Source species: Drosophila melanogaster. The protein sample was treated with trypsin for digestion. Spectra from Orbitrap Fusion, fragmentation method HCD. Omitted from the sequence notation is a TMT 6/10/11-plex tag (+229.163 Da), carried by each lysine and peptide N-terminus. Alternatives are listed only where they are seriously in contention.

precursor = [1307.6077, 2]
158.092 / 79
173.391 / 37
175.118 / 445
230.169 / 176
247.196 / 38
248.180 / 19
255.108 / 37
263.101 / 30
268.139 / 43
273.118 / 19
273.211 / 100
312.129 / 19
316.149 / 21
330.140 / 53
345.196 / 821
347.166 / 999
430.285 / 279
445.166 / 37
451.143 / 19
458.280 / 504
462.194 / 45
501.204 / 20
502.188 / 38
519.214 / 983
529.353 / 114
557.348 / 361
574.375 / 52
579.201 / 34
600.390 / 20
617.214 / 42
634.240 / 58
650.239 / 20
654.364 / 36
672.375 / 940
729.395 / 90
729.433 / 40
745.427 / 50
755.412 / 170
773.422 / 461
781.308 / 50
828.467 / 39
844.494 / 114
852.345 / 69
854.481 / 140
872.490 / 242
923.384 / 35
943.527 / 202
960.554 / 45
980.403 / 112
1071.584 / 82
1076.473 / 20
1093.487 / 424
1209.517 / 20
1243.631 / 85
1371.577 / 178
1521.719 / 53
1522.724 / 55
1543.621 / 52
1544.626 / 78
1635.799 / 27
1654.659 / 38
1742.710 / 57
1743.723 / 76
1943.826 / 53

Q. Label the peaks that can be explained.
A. y1+ = 175.118 | y3+ = 347.166 | y4+ = 462.194 | y5+ = 519.214 | y6+ = 634.240 | y7+ = 781.308 | y8+ = 852.345 | y9+ = 923.384 | y10+ = 980.403 | y11+ = 1093.487 | y13+ = 1371.577 | y15+ = 1543.621 | y17+ = 1742.710 | b1+ = 345.196 | b2+ = 458.280 | b3+ = 557.348 | b4+ = 672.375 | b5+ = 773.422 | b6+ = 872.490 | b7+ = 943.527 | b8+ = 1071.584 | b10+ = 1243.631 | b12+ = 1521.719 | y1-NH3+ = 158.092 | y2-NH3+ = 273.118 | y3-NH3+ = 330.140 | y4-NH3+ = 445.166 | y5-H2O+ = 501.204 | y5-NH3+ = 502.188 | y6-NH3+ = 617.214 | y16-NH3+ = 1654.659 | b4-H2O+ = 654.364 | b5-H2O+ = 755.412 | b6-H2O+ = 854.481 | a2+ = 430.285 | a3+ = 529.353 | a5+ = 745.427 | a6+ = 844.494 | internal FD = 263.101 | internal VDT = 316.149 | internal GDYD = 451.143 | whole tag = 230.169 | b12+ M+1 = 1522.724 | y15+ M+1 = 1544.626 | y17+ M+1 = 1743.723

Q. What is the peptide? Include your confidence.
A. DLVDTVAQGDYDIGAAFDGDGDR [firm, 99%]